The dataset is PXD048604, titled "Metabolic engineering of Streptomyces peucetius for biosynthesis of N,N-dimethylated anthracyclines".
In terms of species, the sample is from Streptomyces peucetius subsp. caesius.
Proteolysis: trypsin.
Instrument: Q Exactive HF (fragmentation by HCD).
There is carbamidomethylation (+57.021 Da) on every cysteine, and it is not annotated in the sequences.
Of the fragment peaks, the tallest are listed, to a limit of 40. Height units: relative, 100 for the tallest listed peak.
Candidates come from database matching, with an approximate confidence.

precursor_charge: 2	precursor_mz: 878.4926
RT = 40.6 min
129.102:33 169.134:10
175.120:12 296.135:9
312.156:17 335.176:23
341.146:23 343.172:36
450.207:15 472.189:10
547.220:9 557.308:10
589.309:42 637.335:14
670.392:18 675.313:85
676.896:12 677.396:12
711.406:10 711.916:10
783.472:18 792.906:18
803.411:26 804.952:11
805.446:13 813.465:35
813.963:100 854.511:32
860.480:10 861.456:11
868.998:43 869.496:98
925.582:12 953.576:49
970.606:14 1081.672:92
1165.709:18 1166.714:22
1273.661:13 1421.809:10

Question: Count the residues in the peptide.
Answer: 16 residues long.

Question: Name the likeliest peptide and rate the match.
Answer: RADTLILAVKPQDMGK (prob. 99%)

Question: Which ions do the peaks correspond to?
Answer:
* 129.102 = y1-H2O
* 335.176 = y3
* 341.146 = internal-PQD
* 343.172 = b3
* 450.207 = y4
* 472.189 = internal-PQDM
* 557.308 = b5
* 670.392 = b6
* 675.313 = y6
* 711.406 = b13 2+
* 783.472 = b7
* 803.411 = y7
* 805.446 = b15 2+
* 854.511 = b8
* 869.496 = prec-H2O 2+
* 925.582 = a9
* 953.576 = b9
* 1081.672 = b10
* 1421.809 = b13

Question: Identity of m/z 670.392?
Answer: The annotation at m/z 670.392 is b6, which stands for the first 6 residues (RADTLI), charge 1+.